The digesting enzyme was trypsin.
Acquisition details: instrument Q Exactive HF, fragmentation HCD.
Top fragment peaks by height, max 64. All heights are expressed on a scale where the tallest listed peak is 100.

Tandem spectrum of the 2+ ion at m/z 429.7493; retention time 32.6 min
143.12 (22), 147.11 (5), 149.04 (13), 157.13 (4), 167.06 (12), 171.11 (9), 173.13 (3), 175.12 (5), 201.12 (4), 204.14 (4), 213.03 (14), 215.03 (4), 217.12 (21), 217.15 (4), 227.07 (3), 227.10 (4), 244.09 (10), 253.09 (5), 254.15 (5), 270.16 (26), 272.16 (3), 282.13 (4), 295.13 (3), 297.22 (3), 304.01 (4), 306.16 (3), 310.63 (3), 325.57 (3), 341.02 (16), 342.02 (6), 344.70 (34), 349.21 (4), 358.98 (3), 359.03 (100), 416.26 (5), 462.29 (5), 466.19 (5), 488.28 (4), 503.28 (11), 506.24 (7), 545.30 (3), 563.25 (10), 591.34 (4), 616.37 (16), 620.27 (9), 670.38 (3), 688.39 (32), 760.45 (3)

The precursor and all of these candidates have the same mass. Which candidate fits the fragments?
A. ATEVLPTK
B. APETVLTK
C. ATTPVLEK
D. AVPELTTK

Answer: D

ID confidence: confident, 98%
Ions assigned:
* 143.12 = a2
* 147.11 = y1
* 171.11 = b2
* 344.70 = y6++
* 349.21 = y3
* 462.29 = y4
* 591.34 = y5
* 670.38 = y6-H2O
* 688.39 = y6